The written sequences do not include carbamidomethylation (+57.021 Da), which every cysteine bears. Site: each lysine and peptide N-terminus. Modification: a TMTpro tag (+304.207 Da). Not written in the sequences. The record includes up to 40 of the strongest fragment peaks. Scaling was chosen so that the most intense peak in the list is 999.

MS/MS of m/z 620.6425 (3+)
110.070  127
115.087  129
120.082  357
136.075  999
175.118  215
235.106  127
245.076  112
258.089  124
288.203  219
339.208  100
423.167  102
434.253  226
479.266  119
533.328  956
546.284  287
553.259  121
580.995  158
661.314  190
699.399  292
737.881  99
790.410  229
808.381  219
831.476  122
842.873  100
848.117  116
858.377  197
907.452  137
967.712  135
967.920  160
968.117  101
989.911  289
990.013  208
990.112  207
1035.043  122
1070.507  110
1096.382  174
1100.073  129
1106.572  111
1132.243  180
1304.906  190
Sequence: EVPCYVFDEELR (99%)
Formula: C77[13C]7H127N17[15N]2O26S
Error: -2.1 ppm
Intensity explained: 54%
Bonds covered: 9 of 11
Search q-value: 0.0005
Species: Homo sapiens
Observed mass: 1858.906 Da
Peak identities: {"imm. Y": 136.08, "b2": 533.33, "imm. F": 120.08, "y4": 546.28, "b4": 790.41, "b1": 434.25, "y2": 288.20, "y6": 808.38, "y1": 175.12, "y5": 661.31, "y7": 907.45, "int. PC": 258.09, "int. DE": 245.08, "y8": 1070.51, "int. CYV": 423.17}

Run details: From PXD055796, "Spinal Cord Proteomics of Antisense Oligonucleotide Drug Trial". The sample is from Homo sapiens. Recorded for this sample: run type: fraction series; material: spinal cord tissue; extract: high-pH reversed-phase peptide fraction; fraction: 49. Digested with trypsin. The instrument was Orbitrap Astral, and the fragmentation method was HCD.